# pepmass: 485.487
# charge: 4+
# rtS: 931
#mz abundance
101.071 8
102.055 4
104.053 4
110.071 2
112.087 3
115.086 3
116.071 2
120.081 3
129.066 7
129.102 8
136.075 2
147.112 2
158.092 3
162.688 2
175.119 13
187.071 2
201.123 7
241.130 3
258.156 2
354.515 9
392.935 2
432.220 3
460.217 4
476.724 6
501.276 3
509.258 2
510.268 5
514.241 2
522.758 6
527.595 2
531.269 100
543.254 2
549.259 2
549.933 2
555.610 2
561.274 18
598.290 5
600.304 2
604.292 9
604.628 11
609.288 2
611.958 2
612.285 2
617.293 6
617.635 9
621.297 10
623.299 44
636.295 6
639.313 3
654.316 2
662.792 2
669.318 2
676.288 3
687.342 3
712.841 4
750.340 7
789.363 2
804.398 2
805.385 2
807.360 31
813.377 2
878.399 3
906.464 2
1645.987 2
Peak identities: 101.071: a2; 102.055: imm. E; 112.087: imm. R-NH3; 120.081: imm. F; 129.066: b2; 158.092: y1-NH3; 175.119: y1; 187.071: GE internal; 258.156: TR internal; 354.515: y8(3+); 432.220: y3; 501.276: DTRK internal; 522.758: y8-NH3(2+); 527.595: y12(3+); 531.269: y8(2+); 543.254: y4-H2O; 604.292: y14(3+); 604.628: y14(3+) isotope; 623.299: y15(3+); 639.313: y10(2+); 676.288: y5; 712.841: y11(2+); 878.399: b8
Top candidate: AGETRFTDTRKDEQER (99%)
PTMs: none
Elemental formula: C78H127N27O31
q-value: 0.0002
Protein match: Elongation factor 2 (EEF2, P13639)
Position in protein: 51-66

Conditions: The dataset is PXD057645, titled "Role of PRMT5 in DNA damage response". Source organism: Homo sapiens. The protease here was trypsin. Instrument = Orbitrap Exploris 240; fragmentation = HCD.